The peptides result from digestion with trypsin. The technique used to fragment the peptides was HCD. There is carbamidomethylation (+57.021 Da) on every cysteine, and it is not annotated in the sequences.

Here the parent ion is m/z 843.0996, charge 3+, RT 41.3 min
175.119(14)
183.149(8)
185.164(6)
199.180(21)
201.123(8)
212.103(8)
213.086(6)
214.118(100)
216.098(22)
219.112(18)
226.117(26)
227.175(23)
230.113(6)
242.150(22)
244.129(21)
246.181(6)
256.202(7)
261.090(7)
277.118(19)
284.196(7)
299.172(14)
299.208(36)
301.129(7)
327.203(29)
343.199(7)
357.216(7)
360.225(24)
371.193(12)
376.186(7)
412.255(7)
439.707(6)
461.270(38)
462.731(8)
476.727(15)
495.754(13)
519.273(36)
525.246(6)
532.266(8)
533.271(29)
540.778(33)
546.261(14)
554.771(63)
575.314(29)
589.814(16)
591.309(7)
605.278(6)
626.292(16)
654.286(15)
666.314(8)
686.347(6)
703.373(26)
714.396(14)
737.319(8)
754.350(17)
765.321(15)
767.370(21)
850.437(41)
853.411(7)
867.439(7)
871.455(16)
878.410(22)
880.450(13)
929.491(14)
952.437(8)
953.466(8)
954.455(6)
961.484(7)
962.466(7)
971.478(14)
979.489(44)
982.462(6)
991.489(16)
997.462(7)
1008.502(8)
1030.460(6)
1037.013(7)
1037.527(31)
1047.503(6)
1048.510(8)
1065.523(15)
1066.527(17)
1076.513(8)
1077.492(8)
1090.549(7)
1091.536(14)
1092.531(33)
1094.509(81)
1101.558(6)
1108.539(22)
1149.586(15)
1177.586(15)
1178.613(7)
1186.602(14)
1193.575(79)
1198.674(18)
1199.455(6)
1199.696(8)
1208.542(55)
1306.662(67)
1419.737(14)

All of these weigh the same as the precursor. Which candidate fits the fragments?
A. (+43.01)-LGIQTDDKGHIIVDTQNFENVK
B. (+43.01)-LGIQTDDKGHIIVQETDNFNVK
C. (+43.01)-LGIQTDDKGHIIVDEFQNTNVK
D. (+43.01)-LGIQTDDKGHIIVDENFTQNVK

Result: C, (+43.01)-LGIQTDDKGHIIVDEFQNTNVK. b and y ions with a match: 14 for A, 13 for B, 17 for C and 15 for D.

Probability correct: 99%
Peak annotations: 199.18: II-CO internal | 212.10: QT-H2O internal | 214.12: b2 | 216.10: NT internal | 227.18: II internal | 230.11: QT internal | 242.15: IQ internal | 244.13: DK internal | 246.18: y2 | 277.12: EF internal | 299.17: GIQ internal | 299.21: a3 | 327.20: b3 | 343.20: y3-NH3 | 360.23: y3 | 461.27: y4 | 546.26: b10-NH3++ | 554.77: b10++ | 575.31: y5 | 686.35: y6-NH3 | 703.37: y6 | 850.44: y7 | 953.47: b9-H2O | 954.46: b9-NH3 | 971.48: b9 | 979.49: y8 | 1037.01: y18++ | 1077.49: y9-NH3 | 1092.53: y19-NH3++ | 1094.51: y9 | 1108.54: b10 | 1177.59: y21-NH3++ | 1193.58: y10 | 1306.66: y11 | 1419.74: y12